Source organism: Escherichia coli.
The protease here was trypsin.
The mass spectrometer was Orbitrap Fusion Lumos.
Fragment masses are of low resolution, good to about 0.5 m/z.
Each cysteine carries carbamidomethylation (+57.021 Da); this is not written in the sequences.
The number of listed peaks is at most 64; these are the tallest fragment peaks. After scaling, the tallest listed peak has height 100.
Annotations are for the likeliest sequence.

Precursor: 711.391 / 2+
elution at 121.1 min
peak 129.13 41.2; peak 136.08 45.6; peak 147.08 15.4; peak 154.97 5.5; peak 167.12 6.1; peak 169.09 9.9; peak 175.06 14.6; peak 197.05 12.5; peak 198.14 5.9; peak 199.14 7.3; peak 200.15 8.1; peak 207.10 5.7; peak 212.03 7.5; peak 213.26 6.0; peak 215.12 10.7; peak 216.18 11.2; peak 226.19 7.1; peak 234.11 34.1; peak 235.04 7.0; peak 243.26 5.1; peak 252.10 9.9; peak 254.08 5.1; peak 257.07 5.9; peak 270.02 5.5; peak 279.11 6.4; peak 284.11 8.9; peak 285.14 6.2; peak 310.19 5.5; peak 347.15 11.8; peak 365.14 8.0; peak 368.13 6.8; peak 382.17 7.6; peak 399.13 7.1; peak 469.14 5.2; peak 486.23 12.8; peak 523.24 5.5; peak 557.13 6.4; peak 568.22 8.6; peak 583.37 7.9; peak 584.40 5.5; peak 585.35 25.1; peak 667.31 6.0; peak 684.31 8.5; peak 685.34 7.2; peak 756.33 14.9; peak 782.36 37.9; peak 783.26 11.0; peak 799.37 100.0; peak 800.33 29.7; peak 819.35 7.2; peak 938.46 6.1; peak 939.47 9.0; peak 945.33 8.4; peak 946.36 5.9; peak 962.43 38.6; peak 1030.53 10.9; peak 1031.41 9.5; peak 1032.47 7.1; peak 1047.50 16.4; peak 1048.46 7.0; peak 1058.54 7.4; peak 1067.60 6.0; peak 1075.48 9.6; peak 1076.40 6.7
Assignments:
| m/z | ion |
|---|---|
| 129.13 | y1-H2O |
| 136.08 | Y immonium |
| 147.08 | y1 |
| 200.15 | b1 |
| 216.18 | y2-H2O |
| 234.11 | y2 |
| 243.26 | a2 |
| 254.08 | b2-NH3 |
| 347.15 | y3 |
| 382.17 | b3-NH3 |
| 399.13 | b3 |
| 469.14 | b4-NH3 |
| 486.23 | b4 |
| 568.22 | b5-NH3 |
| 585.35 | b5 |
| 667.31 | b6-NH3 |
| 684.31 | b6 |
| 782.36 | b7-NH3 |
| 783.26 | b7-NH3 M+1 |
| 799.37 | b7 |
| 800.33 | b7 M+1 |
| 819.35 | y7-H2O |
| 945.33 | b8-NH3 |
| 946.36 | b8-NH3 M+1 |
| 962.43 | b8 |
| 1047.50 | a9 |
| 1058.54 | b9-NH3 |
| 1075.48 | b9 |
| 1076.40 | b9 M+1 |
Candidate: (+43.01)-RAQSVVDYLISK, 0.75
Precursor neutral mass: 1420.767 Da